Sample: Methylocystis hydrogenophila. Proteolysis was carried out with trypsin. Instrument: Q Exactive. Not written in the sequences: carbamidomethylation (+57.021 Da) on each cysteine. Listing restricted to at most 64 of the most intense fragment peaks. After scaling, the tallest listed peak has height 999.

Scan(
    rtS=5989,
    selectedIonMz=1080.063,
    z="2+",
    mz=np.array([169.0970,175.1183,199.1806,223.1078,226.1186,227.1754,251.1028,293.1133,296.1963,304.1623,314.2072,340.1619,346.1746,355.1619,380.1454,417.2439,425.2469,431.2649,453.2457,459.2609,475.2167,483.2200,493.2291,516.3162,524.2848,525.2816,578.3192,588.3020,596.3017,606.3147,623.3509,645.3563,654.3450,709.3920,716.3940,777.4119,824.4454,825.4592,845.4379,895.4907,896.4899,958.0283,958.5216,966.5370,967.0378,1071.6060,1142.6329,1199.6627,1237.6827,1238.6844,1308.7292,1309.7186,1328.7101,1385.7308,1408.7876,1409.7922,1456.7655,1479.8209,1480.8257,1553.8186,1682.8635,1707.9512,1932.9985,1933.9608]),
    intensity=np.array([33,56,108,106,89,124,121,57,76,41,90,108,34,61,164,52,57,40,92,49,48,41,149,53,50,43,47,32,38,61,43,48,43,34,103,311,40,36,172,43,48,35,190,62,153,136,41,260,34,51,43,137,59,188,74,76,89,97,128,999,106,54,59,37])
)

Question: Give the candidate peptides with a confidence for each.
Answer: LLSYEPAGEGALVEAEILER (99%)

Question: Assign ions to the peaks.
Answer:
169.0970	int. PA
175.1183	y1
199.1806	a2
223.1078	int. SY-CO
226.1186	int. PAG
227.1754	b2
251.1028	int. SY
293.1133	int. YE
296.1963	b3-H2O
304.1623	y2
314.2072	b3
355.1619	int. EPAG
380.1454	int. SYE
417.2439	y3
459.2609	b4-H2O
483.2200	int. PAGEGA
493.2291	int. LSYE
578.3192	a5
588.3020	b5-H2O
606.3147	b5
777.4119	y15^2
958.5216	y8
1071.6060	y9
1142.6329	y10
1199.6627	y11
1328.7101	y12
1385.7308	y13
1456.7655	y14
1553.8186	y15
1682.8635	y16

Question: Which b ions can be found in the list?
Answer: b2, b3 and b5.